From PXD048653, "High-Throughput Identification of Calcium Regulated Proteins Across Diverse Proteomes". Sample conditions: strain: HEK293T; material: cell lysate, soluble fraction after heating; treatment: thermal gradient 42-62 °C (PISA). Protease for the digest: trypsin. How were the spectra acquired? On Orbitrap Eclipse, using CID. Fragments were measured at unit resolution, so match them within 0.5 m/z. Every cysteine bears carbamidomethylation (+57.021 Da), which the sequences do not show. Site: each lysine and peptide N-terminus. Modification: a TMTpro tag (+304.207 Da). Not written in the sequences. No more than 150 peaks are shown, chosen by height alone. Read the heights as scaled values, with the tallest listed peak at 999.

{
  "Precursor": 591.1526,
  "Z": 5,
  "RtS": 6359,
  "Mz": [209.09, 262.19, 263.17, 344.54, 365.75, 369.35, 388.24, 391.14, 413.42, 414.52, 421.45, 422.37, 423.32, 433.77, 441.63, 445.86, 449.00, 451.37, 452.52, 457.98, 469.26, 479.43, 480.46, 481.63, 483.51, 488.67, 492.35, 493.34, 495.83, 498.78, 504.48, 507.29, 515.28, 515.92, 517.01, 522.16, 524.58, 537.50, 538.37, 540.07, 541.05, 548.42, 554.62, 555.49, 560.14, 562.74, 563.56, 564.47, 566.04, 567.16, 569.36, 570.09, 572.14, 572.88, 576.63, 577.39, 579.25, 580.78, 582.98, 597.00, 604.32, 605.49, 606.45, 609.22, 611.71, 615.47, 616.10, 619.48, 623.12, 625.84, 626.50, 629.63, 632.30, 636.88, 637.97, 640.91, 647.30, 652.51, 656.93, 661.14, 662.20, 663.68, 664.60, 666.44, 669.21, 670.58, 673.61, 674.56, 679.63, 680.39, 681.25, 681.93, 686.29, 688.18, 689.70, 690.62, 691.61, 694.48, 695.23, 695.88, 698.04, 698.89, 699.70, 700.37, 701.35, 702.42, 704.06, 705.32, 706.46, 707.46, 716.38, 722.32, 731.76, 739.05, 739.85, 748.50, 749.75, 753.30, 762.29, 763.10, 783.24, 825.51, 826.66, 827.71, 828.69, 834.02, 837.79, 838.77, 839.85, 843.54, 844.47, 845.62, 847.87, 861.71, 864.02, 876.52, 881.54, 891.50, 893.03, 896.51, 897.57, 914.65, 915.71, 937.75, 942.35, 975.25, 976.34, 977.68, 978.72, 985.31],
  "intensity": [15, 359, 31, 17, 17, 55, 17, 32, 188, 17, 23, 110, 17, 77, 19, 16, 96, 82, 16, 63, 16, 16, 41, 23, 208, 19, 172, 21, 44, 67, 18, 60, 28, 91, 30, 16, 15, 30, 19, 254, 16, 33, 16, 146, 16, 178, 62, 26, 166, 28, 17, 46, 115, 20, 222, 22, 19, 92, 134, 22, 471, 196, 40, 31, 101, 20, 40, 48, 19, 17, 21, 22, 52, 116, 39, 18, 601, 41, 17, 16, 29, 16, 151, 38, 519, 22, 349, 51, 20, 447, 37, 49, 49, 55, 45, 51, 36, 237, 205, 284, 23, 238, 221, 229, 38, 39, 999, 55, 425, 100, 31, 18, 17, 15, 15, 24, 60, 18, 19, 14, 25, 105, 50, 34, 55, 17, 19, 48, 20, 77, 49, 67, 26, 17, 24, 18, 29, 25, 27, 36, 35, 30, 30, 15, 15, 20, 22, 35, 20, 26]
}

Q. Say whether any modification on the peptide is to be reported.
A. No, none to report.

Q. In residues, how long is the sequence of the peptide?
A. A total of 18 residues.

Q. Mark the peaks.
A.
y2 262.19
y4 492.35
y6 706.46
y7 843.54
y7²⁺ 422.37
y8 914.65
y10²⁺ 572.14
b3²⁺ 483.51
b4²⁺ 540.07
b9³⁺ 647.30
b10³⁺ 680.39
b11³⁺ 704.06
y7-H2O 825.51
y4+i 493.34
y6+i 707.46
y7-H2O+i 826.66
y7+i 844.47

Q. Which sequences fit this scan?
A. KEVIIAKDEVAHTLTESR (confidence 99%)

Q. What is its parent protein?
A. RAC-gamma serine/threonine-protein kinase (AKT3, Q9Y243), residues 181 to 198.

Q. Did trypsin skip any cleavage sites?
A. Yes: after K1 and K7 (2 in all).

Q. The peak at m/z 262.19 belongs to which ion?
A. The signal at m/z 262.19 corresponds to y2, namely the last 2 residues (SR), charge 1+.